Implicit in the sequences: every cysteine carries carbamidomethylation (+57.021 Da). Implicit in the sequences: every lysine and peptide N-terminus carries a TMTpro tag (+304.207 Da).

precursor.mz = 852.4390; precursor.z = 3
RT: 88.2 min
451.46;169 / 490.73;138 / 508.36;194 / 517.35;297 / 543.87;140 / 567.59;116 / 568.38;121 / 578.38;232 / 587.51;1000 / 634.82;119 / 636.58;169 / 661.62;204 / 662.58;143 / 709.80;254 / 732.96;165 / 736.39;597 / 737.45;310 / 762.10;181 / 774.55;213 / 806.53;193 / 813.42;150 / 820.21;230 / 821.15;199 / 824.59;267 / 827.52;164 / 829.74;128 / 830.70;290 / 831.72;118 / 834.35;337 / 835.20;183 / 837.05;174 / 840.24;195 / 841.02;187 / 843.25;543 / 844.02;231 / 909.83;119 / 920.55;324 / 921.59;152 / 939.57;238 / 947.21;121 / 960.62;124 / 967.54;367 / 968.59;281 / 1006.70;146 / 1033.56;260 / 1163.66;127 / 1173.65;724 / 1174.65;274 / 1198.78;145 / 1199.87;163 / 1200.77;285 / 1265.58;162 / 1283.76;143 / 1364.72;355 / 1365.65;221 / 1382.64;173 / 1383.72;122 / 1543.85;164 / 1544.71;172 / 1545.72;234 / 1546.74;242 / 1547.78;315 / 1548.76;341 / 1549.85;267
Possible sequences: {"NEEENIYSVPHDSTQGK": "99%"}
Elemental formula: C97[13C]14H173N25[15N]4O39
Matched intensity: 37%
Cleavages seen: 10 of 16
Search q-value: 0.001
Neutral mass: 2554.295 Da
Marked peaks: y1 (451.46); y2 (508.36); y8^2 (587.51); y3 (636.58); y4 (737.45); y11^2 (762.10); b4 or y5-H2O (806.53); y5 (824.59); b13^2 (909.83); b5 (920.55); y6 (939.57); b14^2 (960.62); b6 (1033.56); y8 (1173.65); y8+i (1174.65); b8 (1283.76); b9-H2O (1364.72); b9-H2O+i (1365.65); b9 (1382.64); b9+i (1383.72)

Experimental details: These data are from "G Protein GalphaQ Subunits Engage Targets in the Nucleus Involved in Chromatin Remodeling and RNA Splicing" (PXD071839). In terms of species, the sample is from Homo sapiens. Conditions of this sample: strain: HEK293A; material: cells; extract: streptavidin pulldown of biotinylated proteins; multiplexed conditions: Galphaq(Q209L)-TurboID, Galphaq(wild type)-TurboID, TurboID-CaaX control. Protease for the digest: trypsin. Setup: Orbitrap Fusion, CID. Fragments were measured at unit resolution, so match them within 0.5 m/z.